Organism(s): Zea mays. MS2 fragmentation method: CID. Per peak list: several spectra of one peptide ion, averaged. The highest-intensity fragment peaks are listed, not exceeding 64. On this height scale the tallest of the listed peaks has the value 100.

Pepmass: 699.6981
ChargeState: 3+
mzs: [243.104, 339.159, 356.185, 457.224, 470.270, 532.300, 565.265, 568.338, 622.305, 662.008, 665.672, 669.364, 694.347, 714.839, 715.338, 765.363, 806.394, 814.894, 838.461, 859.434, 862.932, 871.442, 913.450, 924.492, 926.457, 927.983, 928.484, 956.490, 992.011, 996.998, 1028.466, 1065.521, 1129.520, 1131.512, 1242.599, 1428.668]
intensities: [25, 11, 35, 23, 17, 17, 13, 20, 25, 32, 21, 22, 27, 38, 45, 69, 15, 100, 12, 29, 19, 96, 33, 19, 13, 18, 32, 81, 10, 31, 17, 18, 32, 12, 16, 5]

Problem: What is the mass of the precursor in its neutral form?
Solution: 2096.072 Da, found by subtracting 1.00728 from the m/z and multiplying the difference by 3.

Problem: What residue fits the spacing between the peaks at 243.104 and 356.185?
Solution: The separation is 113.081, consistent with leucine or isoleucine (L/I) at residue mass 113.084.

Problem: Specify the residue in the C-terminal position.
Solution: Lysine, i.e. K.

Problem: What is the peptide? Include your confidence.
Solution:
  NAGLIVTWITDPM(+15.99)HGNTIK - 99%

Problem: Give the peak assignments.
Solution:
243.104  b3
339.159  b4-NH3
356.185  b4
457.224  y8^2+
532.300  y5
565.265  y10^2+
568.338  b6
669.364  y6
714.839  y12^2+
715.338  y12^2+ M+1
765.363  y13^2+
806.394  y14-NH3^2+
814.894  y14^2+
862.932  y15-NH3^2+
871.442  y15^2+
913.450  y8
924.492  y17-CH4SO^2+
927.983  y16^2+
928.484  y16^2+ M+1
956.490  y17^2+
992.011  y18^2+
1028.466  y9
1065.521  y10-CH4SO
1129.520  y10
1242.599  y11

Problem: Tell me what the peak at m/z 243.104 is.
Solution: The ion b3 accounts for m/z 243.104: the first 3 residues (NAG), charge 1+.

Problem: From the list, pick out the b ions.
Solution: b3, b4 and b6.

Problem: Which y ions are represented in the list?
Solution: y5, y6, y8, y9, y10, y11, y12, y13, y14, y15, y16, y17 and y18.

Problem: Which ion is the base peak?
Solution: m/z 814.894 is due to y14^2+, that is, the last 14 residues (VTWITDPMHGNTIK), charge 2+.